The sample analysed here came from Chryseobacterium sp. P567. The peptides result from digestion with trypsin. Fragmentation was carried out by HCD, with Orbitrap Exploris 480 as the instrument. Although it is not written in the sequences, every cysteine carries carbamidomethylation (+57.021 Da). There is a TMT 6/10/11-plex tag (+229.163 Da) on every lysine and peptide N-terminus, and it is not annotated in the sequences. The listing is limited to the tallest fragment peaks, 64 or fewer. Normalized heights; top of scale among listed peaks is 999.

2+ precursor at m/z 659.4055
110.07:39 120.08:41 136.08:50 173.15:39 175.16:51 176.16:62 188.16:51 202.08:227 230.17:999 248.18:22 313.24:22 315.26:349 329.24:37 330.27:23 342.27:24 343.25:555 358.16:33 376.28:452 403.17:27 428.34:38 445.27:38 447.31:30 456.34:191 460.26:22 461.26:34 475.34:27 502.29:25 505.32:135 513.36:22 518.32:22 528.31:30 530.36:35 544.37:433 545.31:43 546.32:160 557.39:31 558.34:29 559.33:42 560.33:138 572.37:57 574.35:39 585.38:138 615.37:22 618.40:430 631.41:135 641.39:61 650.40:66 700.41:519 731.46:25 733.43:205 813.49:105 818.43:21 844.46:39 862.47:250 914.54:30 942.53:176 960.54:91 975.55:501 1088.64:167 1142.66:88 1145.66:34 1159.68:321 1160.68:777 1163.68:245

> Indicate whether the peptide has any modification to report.
No, none to report.

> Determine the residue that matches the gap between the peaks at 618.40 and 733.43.
The difference is 115.03, which corresponds to aspartate (D), residue mass 115.03.

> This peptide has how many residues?
The peptide is 7 residues long.

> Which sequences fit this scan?
IIEDLEK
How sure: very high
Not ruled out: none

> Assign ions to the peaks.
230.17	whole tag
315.26	a1
343.25	b1
358.16	IED internal
376.28	y1
428.34	a2
456.34	b2
505.32	y2
557.39	a3
585.38	b3
618.40	y3
650.40	p-H2O²⁺
700.41	b4
733.43	y4
813.49	b5
844.46	y5-H2O
862.47	y5
914.54	a6
942.53	b6
975.55	y6

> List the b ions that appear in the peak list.
b1, b2, b3, b4, b5 and b6.

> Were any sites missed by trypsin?
The peptide contains none.

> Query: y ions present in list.
y1, y2, y3, y4, y5 and y6.

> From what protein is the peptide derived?
DUF5683 domain-containing protein (EU348_16850, A0A411DQY9, Chryseobacterium indologenes), residues 48 to 54.